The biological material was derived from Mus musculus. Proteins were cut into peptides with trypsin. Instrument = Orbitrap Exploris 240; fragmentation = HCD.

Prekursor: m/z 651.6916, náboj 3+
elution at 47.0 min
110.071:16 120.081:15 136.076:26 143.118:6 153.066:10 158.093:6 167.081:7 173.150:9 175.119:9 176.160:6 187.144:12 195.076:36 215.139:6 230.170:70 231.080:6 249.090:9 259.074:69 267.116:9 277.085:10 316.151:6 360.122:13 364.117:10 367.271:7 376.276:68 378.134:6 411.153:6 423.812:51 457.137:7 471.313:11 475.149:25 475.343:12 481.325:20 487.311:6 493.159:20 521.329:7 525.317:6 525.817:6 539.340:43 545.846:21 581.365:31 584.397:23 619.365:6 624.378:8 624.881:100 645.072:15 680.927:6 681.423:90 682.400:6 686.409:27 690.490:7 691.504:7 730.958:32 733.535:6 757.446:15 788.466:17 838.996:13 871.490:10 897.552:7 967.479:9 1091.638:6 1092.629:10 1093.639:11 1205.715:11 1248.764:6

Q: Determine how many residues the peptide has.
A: 13 residues.

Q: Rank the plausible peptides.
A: (+42.01)-SM(+15.99)TDVLSAEDIK(+229.16)K(+229.16)
Certainty: very high, 99%

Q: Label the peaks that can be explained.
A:
230.170: intact tag
249.090: a2
259.074: b2-H2O
277.085: b2
316.151: int. TDV
360.122: b3-H2O
364.117: int. M(+15.99)TD
367.271: y2++
376.276: y1
378.134: b3
423.812: y3++
475.149: b4-H2O
481.325: y4++
493.159: b4
545.846: y5++
581.365: y6++
624.881: y7++
681.423: y8++
730.958: y9++
733.535: y2
788.466: y10++
838.996: y11++
1248.764: y7

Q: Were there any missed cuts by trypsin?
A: The chain stayed uncut after K12, which makes 1.

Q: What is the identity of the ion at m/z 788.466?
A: For m/z 788.466, the assignment is y10++: the last 10 residues (DVLSAEDIKK), charge 2+.

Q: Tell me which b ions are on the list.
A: b2, b3 and b4.